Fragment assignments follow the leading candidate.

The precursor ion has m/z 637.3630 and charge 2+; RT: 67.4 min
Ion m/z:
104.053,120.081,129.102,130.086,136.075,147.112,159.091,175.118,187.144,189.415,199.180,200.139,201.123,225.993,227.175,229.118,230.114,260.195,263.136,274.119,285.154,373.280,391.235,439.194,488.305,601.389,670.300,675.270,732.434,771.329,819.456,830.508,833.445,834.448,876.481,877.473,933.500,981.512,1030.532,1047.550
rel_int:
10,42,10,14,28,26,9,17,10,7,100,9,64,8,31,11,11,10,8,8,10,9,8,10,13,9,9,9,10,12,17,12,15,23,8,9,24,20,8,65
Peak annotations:
| m/z | ion |
|---|---|
| 147.11 | y1 +K |
| 260.20 | y2 +I |
| 373.28 | y3 +I |
| 488.31 | y4 +D |
| 601.39 | y5 +L |
| 732.43 | y6 +M |
| 819.46 | y7 +S |
| 876.48 | y8 +G |
| 933.50 | y9 +G |
| 1047.55 | y10 +N |
| 227.18 | b2 +LL |
| 129.10 | y1-H2O |
| 130.09 | y1-NH3 |
| 199.18 | a2 |
| 201.12 | internal-LD-CO |
| 229.12 | internal-LD |
| 285.15 | internal-LNG |
| 104.05 | M immonium |
Leading candidate: LLNGGSMLDIIK 99%
Molecular formula: C56H100N14O17S | Monoisotopic mass: 1272.7112 Da | Mass error: +0.2 ppm | Matched intensity: 60% | From protein: non-specific serine/threonine protein kinase (LOC116300045, A0A6P8IBI6) | Order taken from the database: none

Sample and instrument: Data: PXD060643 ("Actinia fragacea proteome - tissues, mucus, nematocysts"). The sample is from Actinia fragacea. Sample details: material: nematocysts; extract: SDT buffer protein extract, trypsin digest. Cleaved with trypsin. The instrument used was Q Exactive HF.